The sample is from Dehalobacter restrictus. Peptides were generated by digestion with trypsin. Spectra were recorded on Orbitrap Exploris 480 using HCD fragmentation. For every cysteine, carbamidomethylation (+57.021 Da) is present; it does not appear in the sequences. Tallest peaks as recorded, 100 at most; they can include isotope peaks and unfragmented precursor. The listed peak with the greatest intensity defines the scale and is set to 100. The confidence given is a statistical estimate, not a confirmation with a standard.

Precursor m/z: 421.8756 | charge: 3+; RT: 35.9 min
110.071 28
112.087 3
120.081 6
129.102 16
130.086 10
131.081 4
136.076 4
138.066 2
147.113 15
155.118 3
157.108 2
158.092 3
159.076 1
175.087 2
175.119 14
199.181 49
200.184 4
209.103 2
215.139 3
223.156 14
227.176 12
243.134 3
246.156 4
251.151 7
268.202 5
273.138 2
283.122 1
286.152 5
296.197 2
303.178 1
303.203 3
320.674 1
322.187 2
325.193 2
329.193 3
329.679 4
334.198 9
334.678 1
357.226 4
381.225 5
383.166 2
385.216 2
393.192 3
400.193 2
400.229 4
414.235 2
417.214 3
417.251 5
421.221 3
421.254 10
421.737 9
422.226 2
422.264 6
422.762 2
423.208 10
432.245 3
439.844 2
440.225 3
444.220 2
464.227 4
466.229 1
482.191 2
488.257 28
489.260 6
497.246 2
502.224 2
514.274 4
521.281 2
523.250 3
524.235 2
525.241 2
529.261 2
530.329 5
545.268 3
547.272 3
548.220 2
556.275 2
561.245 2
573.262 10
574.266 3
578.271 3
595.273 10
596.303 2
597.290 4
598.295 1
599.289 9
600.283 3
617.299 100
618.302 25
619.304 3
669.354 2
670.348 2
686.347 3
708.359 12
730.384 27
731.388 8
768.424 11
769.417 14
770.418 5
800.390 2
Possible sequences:
* ASREELNAM[+15.9949]AR - high
Calculated mass: 1262.6037 Da
Protein: ATPase (GQ588_05535, A0A857DIX7)
Protein positions: 141-151
Species: Dehalobacter restrictus
Precursor neutral mass: 1262.605 Da
Residues the ladder does not order: A1-S2
Annotation:
| m/z | ion |
|---|---|
| 112.09 | imm. R-NH3 |
| 131.08 | a2 |
| 157.11 | y1-H2O |
| 158.09 | b3^2+ |
| 159.08 | b2 |
| 175.12 | y1 |
| 246.16 | y2 |
| 329.19 | y3-CH4SO |
| 393.19 | y3 |
| 400.23 | y4-CH4SO |
| 444.22 | b4 |
| 464.23 | y4 |
| 514.27 | y5-CH4SO |
| 545.27 | a5 |
| 561.25 | y5-NH3 |
| 573.26 | b5 |
| 574.27 | b5 M+1 |
| 578.27 | y5 |
| 686.35 | b6 |
| 800.39 | b7 |